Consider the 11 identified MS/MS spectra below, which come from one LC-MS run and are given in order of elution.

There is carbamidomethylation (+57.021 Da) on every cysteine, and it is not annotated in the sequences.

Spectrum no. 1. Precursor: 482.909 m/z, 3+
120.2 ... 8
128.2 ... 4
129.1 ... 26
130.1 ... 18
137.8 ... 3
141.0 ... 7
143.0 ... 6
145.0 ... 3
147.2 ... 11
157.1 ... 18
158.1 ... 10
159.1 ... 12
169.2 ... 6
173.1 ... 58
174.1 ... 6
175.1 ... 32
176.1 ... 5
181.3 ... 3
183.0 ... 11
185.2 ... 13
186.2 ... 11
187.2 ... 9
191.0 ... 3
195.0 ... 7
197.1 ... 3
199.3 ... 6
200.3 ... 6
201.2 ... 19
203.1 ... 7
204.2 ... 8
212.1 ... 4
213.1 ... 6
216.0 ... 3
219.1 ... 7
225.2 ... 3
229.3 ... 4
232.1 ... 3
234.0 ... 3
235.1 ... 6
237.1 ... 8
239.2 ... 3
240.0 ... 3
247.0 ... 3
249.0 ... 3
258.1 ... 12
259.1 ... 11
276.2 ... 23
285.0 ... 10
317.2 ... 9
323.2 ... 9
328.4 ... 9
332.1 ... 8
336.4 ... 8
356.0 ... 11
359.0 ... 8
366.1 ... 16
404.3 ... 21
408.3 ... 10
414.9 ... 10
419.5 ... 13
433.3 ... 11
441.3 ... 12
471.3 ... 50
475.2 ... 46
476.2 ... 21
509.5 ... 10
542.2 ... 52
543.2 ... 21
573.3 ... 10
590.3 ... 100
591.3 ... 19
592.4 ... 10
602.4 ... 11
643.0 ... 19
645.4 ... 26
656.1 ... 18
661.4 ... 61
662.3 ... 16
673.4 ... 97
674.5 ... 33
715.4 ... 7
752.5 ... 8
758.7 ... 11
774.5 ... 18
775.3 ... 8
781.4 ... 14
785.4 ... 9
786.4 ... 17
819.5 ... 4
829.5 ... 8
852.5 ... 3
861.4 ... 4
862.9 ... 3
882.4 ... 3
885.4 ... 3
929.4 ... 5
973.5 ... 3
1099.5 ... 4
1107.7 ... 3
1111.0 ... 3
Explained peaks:
mz,ion
175.1,y1 +R
276.2,y2 +T
404.3,y3 +Q
475.2,y4 +A
590.3,y5 +D
661.4,y6 +A
774.5,y7 +L
471.3,b4
542.2,b5 +A
673.4,b6 +M
786.4,b7 +L
157.1,y1-H2O
543.2,b5 isotope
591.3,y5 isotope
662.3,y6 isotope
674.5,b6 isotope
775.3,y7 isotope
Candidate sequences:
1. QRADAMLADAQTR	high
Observed mass: 1445.705 Da

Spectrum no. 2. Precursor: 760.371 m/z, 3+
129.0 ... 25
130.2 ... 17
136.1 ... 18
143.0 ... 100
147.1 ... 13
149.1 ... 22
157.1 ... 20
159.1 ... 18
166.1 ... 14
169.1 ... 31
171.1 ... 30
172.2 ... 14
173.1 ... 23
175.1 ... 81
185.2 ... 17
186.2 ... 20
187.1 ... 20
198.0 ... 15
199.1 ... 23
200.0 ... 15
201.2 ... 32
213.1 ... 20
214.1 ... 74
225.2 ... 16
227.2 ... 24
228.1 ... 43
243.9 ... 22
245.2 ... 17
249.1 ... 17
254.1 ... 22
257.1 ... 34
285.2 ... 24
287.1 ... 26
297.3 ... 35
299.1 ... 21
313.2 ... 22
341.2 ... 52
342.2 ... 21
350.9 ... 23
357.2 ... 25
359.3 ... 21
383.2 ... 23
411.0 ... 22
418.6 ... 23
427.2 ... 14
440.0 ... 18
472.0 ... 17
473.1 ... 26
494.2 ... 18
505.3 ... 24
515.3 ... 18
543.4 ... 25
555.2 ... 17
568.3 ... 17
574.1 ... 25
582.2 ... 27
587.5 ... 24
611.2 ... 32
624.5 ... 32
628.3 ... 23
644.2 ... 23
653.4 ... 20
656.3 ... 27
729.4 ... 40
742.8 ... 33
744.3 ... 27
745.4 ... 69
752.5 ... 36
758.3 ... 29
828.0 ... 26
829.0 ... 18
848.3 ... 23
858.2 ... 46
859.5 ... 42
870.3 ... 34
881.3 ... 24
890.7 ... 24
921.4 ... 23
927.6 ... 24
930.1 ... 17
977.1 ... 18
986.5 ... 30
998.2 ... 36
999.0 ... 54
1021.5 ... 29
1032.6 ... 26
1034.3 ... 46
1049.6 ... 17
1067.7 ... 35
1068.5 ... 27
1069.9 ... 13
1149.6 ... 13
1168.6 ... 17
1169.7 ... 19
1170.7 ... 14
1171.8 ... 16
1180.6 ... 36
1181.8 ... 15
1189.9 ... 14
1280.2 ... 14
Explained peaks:
mz,ion
175.1,y1 +R
745.4,y8
1021.5,y10 +YL
1168.6,y11 +F
653.4,y12²⁺ +H
890.7,y18²⁺
998.2,y21²⁺ +GGT
143.0,b2 +AA
214.1,b3 +A
157.1,y1-H2O
285.2,b4 or y2-H2O
136.1,immonium Y
Candidate sequences:
1. AAAAGGTSAMAGGHFYLGGGTAVQR	high
Observed mass: 2278.091 Da

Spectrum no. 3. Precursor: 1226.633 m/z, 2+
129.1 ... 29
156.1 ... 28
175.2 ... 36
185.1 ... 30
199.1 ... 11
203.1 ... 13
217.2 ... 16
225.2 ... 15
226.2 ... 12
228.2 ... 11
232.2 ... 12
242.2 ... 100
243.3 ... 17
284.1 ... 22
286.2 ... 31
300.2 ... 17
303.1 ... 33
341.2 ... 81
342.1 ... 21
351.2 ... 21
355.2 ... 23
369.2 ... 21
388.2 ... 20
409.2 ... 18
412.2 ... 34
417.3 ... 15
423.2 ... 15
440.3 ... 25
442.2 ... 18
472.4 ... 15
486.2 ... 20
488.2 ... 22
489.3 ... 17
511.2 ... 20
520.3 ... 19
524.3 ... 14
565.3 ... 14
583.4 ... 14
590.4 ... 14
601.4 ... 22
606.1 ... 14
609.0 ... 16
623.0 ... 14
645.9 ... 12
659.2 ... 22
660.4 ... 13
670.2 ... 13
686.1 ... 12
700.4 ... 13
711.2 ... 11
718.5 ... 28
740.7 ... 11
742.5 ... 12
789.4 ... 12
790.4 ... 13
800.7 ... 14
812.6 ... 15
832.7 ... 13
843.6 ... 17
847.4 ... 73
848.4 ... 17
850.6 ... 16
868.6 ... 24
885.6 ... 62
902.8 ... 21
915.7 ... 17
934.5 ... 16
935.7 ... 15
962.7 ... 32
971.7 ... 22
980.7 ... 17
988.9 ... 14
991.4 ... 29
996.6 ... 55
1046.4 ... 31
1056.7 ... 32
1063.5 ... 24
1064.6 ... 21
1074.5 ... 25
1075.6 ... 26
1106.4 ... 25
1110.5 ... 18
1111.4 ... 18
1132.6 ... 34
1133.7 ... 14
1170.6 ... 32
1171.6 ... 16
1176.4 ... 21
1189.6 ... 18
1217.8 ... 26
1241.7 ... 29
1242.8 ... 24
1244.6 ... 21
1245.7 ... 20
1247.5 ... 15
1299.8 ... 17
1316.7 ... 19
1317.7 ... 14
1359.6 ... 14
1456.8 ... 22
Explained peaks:
mz,ion
175.2,y1 +R
303.1,y2 +Q
489.3,y3 +W
590.4,y4 +T
718.5,y5 +Q
847.4,y6 +E
1132.6,y9 +GLD
1245.7,y10 +L
1456.8,y12 +PN
885.6,y15²⁺ +KGQ
971.7,y17²⁺ +GD
1056.7,y19²⁺ +VA
242.2,b2 +LQ
341.2,b3 +V
440.3,b4 +V
511.2,b5 +A
868.6,b9
996.6,b10 +Q
286.2,y2-NH3
225.2,b2-NH3
423.2,b4-NH3
850.6,b9-H2O
1189.6,b12-H2O
962.7,y7 or y17-H2O²⁺
1075.6,y8 or b11-H2O
1217.8,precursor-H2O²⁺
848.4,y6 isotope
1133.7,y9 isotope
Candidate sequences:
1. LQVVAGDKGQPNLGLDEQTWQR	high
Observed mass: 2451.251 Da

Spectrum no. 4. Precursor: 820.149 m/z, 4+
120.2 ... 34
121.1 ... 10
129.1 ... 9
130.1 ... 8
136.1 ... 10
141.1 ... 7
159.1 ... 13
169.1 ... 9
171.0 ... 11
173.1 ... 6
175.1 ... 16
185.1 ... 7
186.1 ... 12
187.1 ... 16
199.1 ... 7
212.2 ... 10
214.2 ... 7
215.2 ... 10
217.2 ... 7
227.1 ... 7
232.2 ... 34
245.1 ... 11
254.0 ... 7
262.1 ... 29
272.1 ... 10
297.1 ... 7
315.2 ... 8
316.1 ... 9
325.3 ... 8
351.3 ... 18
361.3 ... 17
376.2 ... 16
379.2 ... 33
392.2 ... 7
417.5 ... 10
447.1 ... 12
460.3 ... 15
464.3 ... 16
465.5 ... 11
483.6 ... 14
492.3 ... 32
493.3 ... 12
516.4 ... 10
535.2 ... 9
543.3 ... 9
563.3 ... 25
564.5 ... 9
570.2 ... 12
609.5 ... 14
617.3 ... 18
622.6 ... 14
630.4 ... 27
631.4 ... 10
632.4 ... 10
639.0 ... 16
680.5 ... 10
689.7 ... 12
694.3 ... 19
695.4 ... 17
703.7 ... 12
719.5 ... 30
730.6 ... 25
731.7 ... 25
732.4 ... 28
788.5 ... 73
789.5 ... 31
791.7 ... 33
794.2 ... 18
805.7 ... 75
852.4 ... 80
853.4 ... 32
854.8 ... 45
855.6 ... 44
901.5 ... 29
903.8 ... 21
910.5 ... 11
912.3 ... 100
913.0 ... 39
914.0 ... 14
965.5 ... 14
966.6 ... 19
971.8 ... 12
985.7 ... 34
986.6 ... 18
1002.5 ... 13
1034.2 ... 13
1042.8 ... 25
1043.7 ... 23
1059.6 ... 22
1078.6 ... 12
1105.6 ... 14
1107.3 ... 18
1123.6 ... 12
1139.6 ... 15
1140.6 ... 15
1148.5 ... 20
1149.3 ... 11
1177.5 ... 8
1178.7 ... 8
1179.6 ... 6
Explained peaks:
mz,ion
175.1,y1 +R
232.2,y2 +G
361.3,y3 +E
460.3,y4 +V
694.3,y6 +SM(+15.99)
852.4,y8 +GT
965.5,y9 +L
1123.6,y11 +GT
171.0,b2 +LG
379.2,b4 +AH
492.3,b5 +L
563.3,b6 +A
1139.6,b12
639.0,b13²⁺ +H
805.7,b16²⁺ +EGF
854.8,b17²⁺ +V
912.3,b18²⁺ +N
985.7,b19²⁺ +F
1042.8,b20²⁺ +N
1105.6,y11-H2O
632.4,b7-H2O
464.3,a5
120.2,immonium F
493.3,b5 isotope
564.5,b6 isotope
853.4,y8 isotope
Candidate sequences:
1. LGAHLASGTTVMHEGFVNFNAGTLGTSM(+15.99)VEGR	high
Observed mass: 3276.567 Da

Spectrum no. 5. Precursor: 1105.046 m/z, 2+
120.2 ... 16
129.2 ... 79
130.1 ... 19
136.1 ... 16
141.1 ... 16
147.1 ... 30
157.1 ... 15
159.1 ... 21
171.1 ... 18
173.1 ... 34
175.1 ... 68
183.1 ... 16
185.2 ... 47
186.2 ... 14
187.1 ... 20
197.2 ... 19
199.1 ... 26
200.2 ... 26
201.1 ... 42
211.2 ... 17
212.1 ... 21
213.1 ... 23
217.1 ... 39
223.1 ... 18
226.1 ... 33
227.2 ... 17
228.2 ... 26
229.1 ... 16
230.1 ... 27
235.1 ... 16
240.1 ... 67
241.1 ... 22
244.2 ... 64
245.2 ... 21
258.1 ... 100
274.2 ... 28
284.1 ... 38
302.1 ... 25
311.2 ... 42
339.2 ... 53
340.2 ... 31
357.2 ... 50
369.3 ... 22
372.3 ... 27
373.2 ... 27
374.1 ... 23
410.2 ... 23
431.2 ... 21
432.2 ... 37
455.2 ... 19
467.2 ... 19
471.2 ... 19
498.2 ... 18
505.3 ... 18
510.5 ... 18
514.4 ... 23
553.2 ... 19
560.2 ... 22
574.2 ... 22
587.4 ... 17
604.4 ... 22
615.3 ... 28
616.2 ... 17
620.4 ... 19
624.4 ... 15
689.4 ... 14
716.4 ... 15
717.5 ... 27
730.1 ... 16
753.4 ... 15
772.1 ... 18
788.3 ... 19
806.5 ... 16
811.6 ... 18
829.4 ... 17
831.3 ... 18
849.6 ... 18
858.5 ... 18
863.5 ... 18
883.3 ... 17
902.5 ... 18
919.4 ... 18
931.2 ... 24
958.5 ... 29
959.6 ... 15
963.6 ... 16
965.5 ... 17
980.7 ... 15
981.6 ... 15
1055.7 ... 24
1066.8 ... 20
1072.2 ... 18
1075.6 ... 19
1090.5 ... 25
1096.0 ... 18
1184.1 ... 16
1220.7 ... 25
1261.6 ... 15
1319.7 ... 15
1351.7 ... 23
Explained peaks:
mz,ion
147.1,y1 +K
244.2,y2 +P
372.3,y3 +K
514.4,y5 +AA
958.5,y9
1220.7,y11 +DF
1351.7,y12 +M
258.1,b2 +EQ
357.2,b3 +V
858.5,b8
226.1,y2-H2O
240.1,b2-H2O
339.2,b3-H2O
410.2,b4-H2O
467.2,b5-H2O
230.1,a2
1096.0,precursor-H2O²⁺
120.2,immonium F
959.6,y9 isotope
Candidate sequences:
1. EQVAGPFEMDFTLTEAAKPK	high
Observed mass: 2208.077 Da

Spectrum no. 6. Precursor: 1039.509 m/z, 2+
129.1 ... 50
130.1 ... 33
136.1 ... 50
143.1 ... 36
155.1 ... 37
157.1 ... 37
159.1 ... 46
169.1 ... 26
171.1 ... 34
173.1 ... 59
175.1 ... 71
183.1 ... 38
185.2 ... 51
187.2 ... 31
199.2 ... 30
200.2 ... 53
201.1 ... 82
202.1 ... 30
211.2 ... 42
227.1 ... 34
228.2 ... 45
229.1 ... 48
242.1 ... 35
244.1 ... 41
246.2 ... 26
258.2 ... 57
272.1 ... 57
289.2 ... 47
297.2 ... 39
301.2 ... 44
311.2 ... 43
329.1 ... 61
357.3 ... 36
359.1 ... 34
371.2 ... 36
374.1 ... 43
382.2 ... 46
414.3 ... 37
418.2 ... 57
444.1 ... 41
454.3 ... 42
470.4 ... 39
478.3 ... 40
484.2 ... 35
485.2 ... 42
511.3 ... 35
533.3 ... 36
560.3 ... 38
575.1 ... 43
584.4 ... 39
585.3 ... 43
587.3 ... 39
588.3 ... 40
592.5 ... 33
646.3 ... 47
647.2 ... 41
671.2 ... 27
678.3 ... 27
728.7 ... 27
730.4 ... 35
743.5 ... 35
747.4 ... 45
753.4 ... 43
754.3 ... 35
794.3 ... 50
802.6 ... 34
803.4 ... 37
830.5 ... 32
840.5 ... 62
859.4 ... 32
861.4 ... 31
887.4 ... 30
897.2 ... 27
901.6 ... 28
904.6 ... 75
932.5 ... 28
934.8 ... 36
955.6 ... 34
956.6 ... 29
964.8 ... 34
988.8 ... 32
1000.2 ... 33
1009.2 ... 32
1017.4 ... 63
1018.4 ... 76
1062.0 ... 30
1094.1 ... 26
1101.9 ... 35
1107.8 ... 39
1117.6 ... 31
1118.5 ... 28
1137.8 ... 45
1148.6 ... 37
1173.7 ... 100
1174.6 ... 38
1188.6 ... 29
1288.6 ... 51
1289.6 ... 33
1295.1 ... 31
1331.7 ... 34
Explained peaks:
mz,ion
478.3,y4
904.6,y8
1018.4,y9 +N
1117.6,y10 +V
1331.7,y12 +TL
374.1,b4
584.4,b6 +PL
747.4,b7 +Y
129.1,y1-H2O
887.4,y8-NH3
901.6,y16-H2O²⁺
136.1,immonium Y
1118.5,y10 isotope
Candidate sequences:
1. SNGDPLYTLVNPVDDALM(+15.99)K	fairly high
Observed mass: 2077.003 Da

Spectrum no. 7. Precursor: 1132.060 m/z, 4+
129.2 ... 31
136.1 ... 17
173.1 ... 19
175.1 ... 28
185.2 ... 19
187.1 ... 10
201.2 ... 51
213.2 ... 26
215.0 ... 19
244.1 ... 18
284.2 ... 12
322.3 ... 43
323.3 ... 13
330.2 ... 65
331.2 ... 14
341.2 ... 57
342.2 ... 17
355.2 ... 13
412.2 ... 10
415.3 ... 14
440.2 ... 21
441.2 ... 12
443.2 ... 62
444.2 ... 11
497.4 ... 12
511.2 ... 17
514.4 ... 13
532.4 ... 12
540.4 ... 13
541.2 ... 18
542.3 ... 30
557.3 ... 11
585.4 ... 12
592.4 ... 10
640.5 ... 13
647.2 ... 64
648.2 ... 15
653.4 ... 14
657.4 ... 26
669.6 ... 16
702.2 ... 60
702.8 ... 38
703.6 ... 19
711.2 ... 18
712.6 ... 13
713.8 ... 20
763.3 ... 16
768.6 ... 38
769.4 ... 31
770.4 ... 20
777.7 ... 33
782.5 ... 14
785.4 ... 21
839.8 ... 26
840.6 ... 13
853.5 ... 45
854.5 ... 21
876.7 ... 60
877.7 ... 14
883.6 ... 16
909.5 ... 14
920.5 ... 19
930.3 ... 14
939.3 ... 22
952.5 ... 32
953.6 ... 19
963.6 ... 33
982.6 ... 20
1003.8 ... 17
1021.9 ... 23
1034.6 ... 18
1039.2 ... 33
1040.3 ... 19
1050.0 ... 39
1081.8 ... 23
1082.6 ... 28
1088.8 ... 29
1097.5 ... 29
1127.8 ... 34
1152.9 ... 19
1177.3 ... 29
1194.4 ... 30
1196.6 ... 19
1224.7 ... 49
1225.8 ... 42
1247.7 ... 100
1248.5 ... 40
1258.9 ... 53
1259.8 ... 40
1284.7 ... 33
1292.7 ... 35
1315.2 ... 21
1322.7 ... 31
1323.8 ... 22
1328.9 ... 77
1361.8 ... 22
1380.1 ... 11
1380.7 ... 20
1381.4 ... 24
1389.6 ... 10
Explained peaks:
mz,ion
175.1,y1 +R
1097.5,y9
1194.4,y10 +P
711.2,y12²⁺ +EP
1224.7,y21²⁺
1152.9,y29³⁺
173.1,b2 +GD
939.3,b9-H2O
1127.8,precursor-H2O⁴⁺
136.1,immonium Y
Candidate sequences:
1. GDYYDQSGALRDMLQNHLLQVLCLVAMEPPTHVNRESVR	fairly high
Observed mass: 4524.211 Da

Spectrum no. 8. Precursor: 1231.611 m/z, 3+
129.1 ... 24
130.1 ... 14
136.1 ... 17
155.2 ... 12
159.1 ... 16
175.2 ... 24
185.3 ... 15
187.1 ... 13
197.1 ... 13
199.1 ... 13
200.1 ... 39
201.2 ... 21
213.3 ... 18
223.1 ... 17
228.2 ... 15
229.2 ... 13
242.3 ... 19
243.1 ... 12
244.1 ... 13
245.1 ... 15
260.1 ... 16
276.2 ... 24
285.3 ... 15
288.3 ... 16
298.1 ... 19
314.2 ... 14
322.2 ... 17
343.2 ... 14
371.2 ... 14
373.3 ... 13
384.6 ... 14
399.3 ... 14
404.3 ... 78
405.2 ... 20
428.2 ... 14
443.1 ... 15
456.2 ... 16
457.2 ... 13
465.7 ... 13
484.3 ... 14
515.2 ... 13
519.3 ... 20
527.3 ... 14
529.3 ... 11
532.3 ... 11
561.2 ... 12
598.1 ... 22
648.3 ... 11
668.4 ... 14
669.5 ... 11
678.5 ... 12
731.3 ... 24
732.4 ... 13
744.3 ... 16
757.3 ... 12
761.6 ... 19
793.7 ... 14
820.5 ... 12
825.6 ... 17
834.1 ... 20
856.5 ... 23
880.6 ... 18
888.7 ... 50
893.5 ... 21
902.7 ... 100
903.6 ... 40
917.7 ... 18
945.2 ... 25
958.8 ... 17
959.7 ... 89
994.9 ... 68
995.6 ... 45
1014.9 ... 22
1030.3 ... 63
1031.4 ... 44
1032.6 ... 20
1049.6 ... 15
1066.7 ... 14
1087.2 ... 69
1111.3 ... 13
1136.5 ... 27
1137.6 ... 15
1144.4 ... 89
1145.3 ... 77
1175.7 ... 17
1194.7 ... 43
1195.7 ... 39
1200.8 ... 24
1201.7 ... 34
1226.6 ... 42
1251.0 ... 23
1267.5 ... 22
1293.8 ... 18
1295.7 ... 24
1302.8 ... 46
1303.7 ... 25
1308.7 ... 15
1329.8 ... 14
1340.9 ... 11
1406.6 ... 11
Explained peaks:
mz,ion
404.3,y3 +TRK
519.3,y4 +D
648.3,y5 +E
917.7,y8 +GVI
1194.7,y10 +YN
1293.8,y11 +V
1406.6,y12 +L
1049.6,y19²⁺
288.3,b2 +TW
1267.5,b10
902.7,b15²⁺
994.9,b17²⁺ +LA
1030.3,b18²⁺ +A
1144.4,b20²⁺ +LD
1200.8,b21²⁺ +L
129.1,y1-H2O
285.3,y2-H2O
260.1,a2 or y4²⁺
761.6,y6 or y13²⁺
834.1,b14²⁺ or b22³⁺
136.1,immonium Y
159.1,immonium W
405.2,y3 isotope
1195.7,y10 isotope
Candidate sequences:
1. TWDDYSVERDTVQAHLAALDLVYNGVIEDTRK	high
Observed mass: 3691.811 Da

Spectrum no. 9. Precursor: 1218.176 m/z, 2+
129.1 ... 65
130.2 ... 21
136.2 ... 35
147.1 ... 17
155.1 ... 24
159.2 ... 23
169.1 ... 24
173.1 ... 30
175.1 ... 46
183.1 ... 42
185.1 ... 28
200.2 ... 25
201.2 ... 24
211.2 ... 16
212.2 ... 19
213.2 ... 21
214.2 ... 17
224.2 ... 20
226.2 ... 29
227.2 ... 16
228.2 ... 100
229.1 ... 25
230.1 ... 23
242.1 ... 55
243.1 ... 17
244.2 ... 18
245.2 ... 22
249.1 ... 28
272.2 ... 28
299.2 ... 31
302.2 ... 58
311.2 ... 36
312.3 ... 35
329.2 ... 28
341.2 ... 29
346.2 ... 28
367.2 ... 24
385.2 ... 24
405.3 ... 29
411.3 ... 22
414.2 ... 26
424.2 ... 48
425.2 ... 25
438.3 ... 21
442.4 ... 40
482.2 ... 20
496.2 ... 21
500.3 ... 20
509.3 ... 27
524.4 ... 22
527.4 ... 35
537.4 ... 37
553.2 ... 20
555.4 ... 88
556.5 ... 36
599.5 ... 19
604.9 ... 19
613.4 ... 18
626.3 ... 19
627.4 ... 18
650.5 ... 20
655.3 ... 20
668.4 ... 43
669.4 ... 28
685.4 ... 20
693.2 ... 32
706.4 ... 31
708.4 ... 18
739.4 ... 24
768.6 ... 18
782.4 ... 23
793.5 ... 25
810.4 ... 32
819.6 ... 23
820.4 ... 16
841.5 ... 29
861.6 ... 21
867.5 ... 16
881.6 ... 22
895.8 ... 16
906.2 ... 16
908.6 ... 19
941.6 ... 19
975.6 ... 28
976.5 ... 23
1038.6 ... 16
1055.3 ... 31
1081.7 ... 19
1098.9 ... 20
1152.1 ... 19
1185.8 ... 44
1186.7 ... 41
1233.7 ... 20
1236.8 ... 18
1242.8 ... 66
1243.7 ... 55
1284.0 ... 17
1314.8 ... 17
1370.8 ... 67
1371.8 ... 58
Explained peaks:
mz,ion
175.1,y1 +R
706.4,y6
819.6,y7 +I
975.6,y9 +GV
1185.8,y11 +PI
1242.8,y12 +G
1370.8,y14 +GA
1055.3,y22²⁺
129.1,b2 +AG
228.2,b3 +V
424.2,b5 +VP
655.3,b8 +GSS
768.6,b9 +I
881.6,b10 +L
329.2,y3-H2O
200.2,a3
1186.7,y11 isotope
1243.7,y12 isotope
1371.8,y14 isotope
Candidate sequences:
1. AGVVPGSSILIAGAGPIGVICAQTAR	high
Observed mass: 2434.337 Da

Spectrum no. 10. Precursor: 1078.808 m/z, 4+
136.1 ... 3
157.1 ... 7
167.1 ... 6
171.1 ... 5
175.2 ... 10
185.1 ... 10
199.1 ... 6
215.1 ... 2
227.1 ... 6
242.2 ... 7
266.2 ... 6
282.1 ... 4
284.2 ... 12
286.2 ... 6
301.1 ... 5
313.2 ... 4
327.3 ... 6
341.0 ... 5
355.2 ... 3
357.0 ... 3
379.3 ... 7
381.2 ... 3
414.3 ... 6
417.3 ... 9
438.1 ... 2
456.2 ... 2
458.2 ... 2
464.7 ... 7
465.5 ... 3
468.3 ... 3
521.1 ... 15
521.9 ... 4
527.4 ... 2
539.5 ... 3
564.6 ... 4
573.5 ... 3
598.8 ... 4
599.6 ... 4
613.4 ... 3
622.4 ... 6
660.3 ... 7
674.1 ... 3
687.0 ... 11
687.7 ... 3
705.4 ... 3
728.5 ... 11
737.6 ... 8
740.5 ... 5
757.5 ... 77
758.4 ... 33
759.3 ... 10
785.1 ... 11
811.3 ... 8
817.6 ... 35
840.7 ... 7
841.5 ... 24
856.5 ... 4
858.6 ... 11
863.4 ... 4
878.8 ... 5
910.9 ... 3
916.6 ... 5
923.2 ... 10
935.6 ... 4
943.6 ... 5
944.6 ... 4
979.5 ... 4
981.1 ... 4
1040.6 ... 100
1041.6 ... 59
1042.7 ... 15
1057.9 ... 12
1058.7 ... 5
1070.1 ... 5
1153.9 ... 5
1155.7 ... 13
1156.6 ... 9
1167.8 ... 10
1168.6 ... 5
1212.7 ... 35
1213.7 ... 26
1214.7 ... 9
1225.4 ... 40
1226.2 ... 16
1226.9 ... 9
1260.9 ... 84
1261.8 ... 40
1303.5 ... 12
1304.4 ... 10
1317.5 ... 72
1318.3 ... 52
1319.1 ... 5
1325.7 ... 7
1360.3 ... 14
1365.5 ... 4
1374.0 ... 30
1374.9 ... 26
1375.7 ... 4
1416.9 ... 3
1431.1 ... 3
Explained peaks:
mz,ion
175.2,y1 +R
417.3,y3 +LE
573.5,y5 +GV
660.3,y6 +S
757.5,y7 +P
379.3,y7²⁺
856.5,y8 +V
943.6,y9 +S
1040.6,y10 +P
521.1,y10²⁺
1155.7,y11 +D
1212.7,y12 +G
1325.7,y13 +I
622.4,b11²⁺
687.0,b12²⁺ +E
737.6,b13²⁺ +T
858.6,b15²⁺ +IE
923.2,b16²⁺ +E
1057.9,b18²⁺ +LR
1167.8,b20²⁺ +GY
1225.4,b21²⁺ +D
1260.9,b22²⁺ +A
1317.5,b23²⁺ +I
1374.0,b24²⁺ +L
286.2,y2-H2O
136.1,immonium Y
758.4,y7 isotope
944.6,y9 isotope
1156.6,y11 isotope
1213.7,y12 isotope
Candidate sequences:
1. RYHATGELLSDETIEELRGYDAILLGAIGDPSVPSGVLER	high
Observed mass: 4311.203 Da

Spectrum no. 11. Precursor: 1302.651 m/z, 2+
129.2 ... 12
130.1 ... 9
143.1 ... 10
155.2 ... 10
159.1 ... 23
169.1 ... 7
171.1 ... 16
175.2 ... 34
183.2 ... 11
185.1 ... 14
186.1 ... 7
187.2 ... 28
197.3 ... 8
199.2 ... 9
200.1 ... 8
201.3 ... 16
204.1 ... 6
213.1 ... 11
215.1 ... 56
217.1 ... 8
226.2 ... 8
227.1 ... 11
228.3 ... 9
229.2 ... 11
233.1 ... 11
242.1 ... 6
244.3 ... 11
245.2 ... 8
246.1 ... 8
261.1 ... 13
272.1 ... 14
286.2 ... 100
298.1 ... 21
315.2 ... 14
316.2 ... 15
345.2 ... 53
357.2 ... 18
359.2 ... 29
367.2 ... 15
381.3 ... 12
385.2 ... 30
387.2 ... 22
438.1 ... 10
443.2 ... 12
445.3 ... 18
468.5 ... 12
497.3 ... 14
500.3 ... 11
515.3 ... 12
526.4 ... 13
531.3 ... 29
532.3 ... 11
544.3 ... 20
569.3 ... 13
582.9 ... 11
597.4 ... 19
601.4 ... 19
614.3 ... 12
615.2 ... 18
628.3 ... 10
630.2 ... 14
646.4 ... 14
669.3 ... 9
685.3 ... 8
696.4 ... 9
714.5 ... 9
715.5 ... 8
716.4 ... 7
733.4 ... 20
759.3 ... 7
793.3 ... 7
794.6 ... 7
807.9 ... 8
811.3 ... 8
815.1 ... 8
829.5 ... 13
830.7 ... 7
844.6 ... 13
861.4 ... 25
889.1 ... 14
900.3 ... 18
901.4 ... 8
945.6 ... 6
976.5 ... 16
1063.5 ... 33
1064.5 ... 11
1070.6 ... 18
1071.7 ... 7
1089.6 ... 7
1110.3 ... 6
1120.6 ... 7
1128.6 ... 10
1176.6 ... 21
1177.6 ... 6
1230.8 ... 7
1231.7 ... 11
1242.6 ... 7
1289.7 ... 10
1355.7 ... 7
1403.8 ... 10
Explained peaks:
mz,ion
175.2,y1 +R
601.4,y5
900.3,y8 +GQN
1128.6,y10 +EV
201.3,b2 +TV
387.2,b3 +W
515.3,b4 +Q
614.3,b5 +V
183.2,b2-H2O
497.3,b4-H2O
597.4,b5-NH3
696.4,b6-NH3
685.3,a6
359.2,y3 or a3
159.1,immonium W
901.4,y8 isotope
Candidate sequences:
1. TVWQVVSDGLDYIEVGQNEIPSR	fairly high
Observed mass: 2603.287 Da

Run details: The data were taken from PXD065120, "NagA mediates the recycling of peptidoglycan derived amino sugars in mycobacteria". The sample analysed here came from Mycolicibacterium smegmatis. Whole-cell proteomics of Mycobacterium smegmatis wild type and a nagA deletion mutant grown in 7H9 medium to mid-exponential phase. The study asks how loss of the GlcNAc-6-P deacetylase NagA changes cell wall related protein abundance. Recorded for this sample: material: whole cells; medium: Middlebrook 7H9; time: mid-exponential phase (OD600 0.8); genotype: wild type. Cleaved with trypsin. Mass spectrometer: Orbitrap Fusion. The fragment scans are low resolution (about ±0.5 m/z).